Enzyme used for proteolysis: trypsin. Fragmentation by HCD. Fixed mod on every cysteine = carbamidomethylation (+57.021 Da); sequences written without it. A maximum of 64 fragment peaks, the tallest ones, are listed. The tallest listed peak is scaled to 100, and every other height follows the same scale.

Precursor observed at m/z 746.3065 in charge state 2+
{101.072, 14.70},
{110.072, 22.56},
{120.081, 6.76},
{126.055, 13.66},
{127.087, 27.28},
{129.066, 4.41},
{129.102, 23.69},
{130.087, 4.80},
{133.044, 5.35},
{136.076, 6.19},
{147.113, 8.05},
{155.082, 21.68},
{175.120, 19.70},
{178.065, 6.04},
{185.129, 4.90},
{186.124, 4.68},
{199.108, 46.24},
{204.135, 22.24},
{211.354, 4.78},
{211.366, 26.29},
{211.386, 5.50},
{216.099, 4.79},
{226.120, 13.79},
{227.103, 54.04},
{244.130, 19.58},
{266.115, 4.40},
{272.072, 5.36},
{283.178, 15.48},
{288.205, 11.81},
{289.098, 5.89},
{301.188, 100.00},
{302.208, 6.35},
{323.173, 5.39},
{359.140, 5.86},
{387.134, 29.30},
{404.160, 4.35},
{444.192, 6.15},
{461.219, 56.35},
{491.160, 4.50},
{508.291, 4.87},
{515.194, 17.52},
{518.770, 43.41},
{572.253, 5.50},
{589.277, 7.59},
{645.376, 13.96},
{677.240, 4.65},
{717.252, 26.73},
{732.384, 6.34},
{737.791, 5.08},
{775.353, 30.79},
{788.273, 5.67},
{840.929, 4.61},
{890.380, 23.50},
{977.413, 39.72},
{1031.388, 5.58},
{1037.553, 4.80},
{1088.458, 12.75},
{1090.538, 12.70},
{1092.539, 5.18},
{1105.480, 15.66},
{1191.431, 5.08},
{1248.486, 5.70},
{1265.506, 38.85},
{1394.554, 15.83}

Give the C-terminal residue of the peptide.
Lysine [K].

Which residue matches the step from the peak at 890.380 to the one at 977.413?
The spacing comes out at 87.033. That corresponds to serine (S), residue mass 87.032.

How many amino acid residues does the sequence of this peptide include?
12 residues.

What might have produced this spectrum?
PECQSDWQCPGK
Confidence: high

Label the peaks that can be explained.
y1 +K 147.11
y2 +G 204.14
y3 +P 301.19
y4 +C 461.22
y5 +Q 589.28
y6 +W 775.35
y7 +D 890.38
y8 +S 977.41
y9 +Q 1105.48
y10 +C 1265.51
y11 +E 1394.55
b2 +PE 227.10
b3 +C 387.13
b4 +Q 515.19
b6 +SD 717.25
b8 +WQ 1031.39
b9 +C 1191.43
y1-H2O 129.10
y1-NH3 130.09
y2-H2O 186.12
y3-H2O 283.18
y4-NH3 444.19
y5-NH3 572.25
y9-NH3 1088.46
y10-NH3 1248.49
a2 199.11
a3 359.14
prec-NH3++ 737.79
int PG-CO 127.09
int PG 155.08
int QS 216.10
int CQ 289.10
int CQSD 491.16
imm Q 101.07
imm C(cam) 133.04